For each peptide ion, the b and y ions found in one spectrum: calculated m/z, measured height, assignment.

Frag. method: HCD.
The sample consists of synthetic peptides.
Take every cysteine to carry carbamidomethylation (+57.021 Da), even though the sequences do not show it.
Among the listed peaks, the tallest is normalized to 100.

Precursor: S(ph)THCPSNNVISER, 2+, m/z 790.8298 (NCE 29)
```
175.119 : 5% y1
391.194 : 7% y3
406.112 : 7% b3
504.278 : 5% y4
566.143 : 7% b4
588.277 : 8% y10 2+
603.346 : 2% y5
656.807 : 16% y11 2+
707.331 : 8% y12 2+
717.389 : 4% y6
918.464 : 4% y8
1015.517 : 100% y9
1175.547 : 62% y10
```

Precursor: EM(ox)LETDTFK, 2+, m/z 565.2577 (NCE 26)
```
147.113 : 14% y1
277.085 : 16% b2
294.181 : 9% y2
390.169 : 9% b3
395.229 : 12% y3
427.219 : 7% y7 2+
500.736 : 8% y8 2+
510.256 : 16% y4
611.304 : 74% y5
740.346 : 78% y6
853.430 : 100% y7
```

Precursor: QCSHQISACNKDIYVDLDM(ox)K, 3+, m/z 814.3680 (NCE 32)
```
147.113 : 30% y1
289.096 : 20% b2
294.148 : 100% y2
409.175 : 24% y3
513.187 : 17% b4
522.259 : 43% y4
628.316 : 4% y10 2+
637.286 : 39% y5
641.246 : 23% b5
715.301 : 29% b12 2+
754.330 : 31% b6
765.352 : 7% y12 2+
771.843 : 13% b13 2+
841.362 : 7% b7
844.387 : 36% y14 2+
899.418 : 63% y7
912.399 : 7% b8
960.422 : 17% b16 2+
964.958 : 7% y16 2+
1012.502 : 29% y8
1077.004 : 20% y18 2+
1127.529 : 41% y9
1186.473 : 7% b10
1255.624 : 6% y10
```

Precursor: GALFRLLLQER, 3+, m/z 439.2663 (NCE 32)
```
129.066 : 10% b2
175.119 : 13% y1
242.150 : 3% b3
273.163 : 1% b5 2+
304.162 : 4% y2
432.220 : 18% y3
464.290 : 9% y7 2+
537.825 : 88% y8 2+
545.304 : 27% y4
594.367 : 100% y9 2+
629.885 : 2% y10 2+
658.404 : 10% b6
771.488 : 11% b7
884.572 : 2% b8
```

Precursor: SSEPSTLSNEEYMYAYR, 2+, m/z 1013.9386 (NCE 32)
```
175.071 : 5% b2
175.119 : 27% y1
304.114 : 6% b3
338.182 : 14% y2
409.219 : 26% y3
572.283 : 21% y4
703.323 : 19% y5
862.385 : 23% y14 2+
866.387 : 30% y6
995.429 : 26% y7
1124.472 : 19% y8
1238.515 : 28% y9
1325.547 : 100% y10
1438.631 : 33% y11
1539.678 : 17% y12
1626.710 : 14% y13
1723.763 : 13% y14
```

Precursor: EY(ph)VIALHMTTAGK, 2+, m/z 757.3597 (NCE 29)
```
147.113 : 38% y1
204.134 : 51% y2
275.171 : 18% y3
373.080 : 38% b2
376.219 : 8% y4
465.247 : 5% y9 2+
472.148 : 54% b3
477.267 : 21% y5
521.789 : 8% y10 2+
571.324 : 6% y11 2+
585.232 : 17% b4
608.307 : 30% y6
656.269 : 15% b5
745.366 : 74% y7
858.450 : 52% y8
906.412 : 7% b7
929.487 : 100% y9
1042.571 : 38% y10
1141.640 : 20% y11
1367.607 : 9% b12
```

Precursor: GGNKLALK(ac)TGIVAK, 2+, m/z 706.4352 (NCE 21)
```
147.113 : 19% y1
218.150 : 31% y2
317.218 : 25% y3
357.188 : 31% b4
430.302 : 7% y4
470.272 : 63% b5
487.324 : 15% y5
541.309 : 38% b6
548.330 : 9% b11 2+
588.372 : 37% y6
592.392 : 22% y11 2+
597.864 : 9% b12 2+
633.382 : 16% b13 2+
654.393 : 32% b7
758.477 : 40% y7
824.499 : 29% b8
871.561 : 44% y8
925.547 : 5% b9
942.598 : 100% y9
1055.682 : 75% y10
1095.652 : 30% b11
1194.720 : 34% b12
1265.758 : 23% b13
```

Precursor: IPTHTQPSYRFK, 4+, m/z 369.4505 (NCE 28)
```
147.113 : 32% y1
211.144 : 3% b2
307.176 : 3% y4 2+
388.537 : 19% y9 3+
399.219 : 78% y6 2+
422.219 : 22% y10 3+
450.282 : 8% y3
454.570 : 67% y11 3+
513.772 : 8% y8 2+
582.301 : 38% y9 2+
613.346 : 30% y4
632.825 : 20% y10 2+
700.378 : 39% y5
797.430 : 100% y6
925.489 : 8% y7
1026.537 : 6% y8
```

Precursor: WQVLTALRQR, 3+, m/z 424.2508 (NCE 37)
```
175.119 : 63% y1
230.143 : 3% y3 2+
286.685 : 6% y4 2+
303.178 : 28% y2
315.145 : 13% b2
322.204 : 18% y5 2+
372.727 : 44% y6 2+
429.269 : 81% y7 2+
459.279 : 4% y3
478.804 : 100% y8 2+
542.833 : 49% y9 2+
572.363 : 6% y4
643.400 : 10% y5
744.448 : 21% y6
857.532 : 10% y7
```

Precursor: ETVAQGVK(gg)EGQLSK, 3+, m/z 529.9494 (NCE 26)
```
147.113 : 7% y1
231.098 : 7% b2
234.145 : 12% y2
330.166 : 2% b3
347.229 : 7% y3
401.203 : 2% b4
452.248 : 67% y7 2+
475.287 : 2% y4
501.783 : 16% y8 2+
530.293 : 100% y9 2+
532.309 : 29% y5
557.280 : 2% b10 2+
594.323 : 23% y10 2+
629.841 : 74% y11 2+
661.352 : 43% y6
679.375 : 30% y12 2+
721.368 : 1% b13 2+
903.489 : 16% y7
1002.558 : 1% y8
1059.579 : 10% y9
```